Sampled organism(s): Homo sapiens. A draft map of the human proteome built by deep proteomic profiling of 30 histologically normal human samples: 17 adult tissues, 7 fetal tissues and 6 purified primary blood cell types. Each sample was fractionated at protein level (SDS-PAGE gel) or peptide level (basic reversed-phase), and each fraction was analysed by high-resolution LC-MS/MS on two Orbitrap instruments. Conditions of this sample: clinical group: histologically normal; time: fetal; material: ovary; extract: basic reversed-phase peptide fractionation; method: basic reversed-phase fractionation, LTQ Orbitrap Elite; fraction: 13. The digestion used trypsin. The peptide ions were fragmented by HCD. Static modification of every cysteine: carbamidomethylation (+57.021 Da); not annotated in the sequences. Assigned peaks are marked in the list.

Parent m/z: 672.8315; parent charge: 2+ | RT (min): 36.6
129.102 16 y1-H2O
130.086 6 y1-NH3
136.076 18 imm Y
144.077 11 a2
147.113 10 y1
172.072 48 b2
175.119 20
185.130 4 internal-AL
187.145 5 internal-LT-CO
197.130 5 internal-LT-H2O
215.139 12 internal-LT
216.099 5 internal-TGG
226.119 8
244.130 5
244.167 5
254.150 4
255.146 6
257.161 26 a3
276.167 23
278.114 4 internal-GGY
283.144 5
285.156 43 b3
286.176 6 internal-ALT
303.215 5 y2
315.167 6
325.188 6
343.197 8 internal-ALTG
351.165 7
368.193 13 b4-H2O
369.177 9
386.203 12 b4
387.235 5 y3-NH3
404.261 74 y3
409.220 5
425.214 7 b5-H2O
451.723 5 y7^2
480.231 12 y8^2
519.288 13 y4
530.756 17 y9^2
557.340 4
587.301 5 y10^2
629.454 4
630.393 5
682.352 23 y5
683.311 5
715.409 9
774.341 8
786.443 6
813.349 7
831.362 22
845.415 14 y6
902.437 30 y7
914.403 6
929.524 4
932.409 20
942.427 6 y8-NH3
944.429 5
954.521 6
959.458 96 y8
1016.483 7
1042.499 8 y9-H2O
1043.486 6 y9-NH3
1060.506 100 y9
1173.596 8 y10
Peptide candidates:
* (+43.01)-GALTGGYYDTRK (confidence 99%)
PTMs: carbamylation on the N-terminus
Formula: C58H89N17O20
Monoisotopic mass: 1343.6470 Da
Matched intensity: 75%
Bonds covered: 10 of 11
Protein: Structural maintenance of chromosomes protein 3 (SMC3, Q9UQE7)
Taxon: Homo sapiens
Measured neutral mass: 1343.648 Da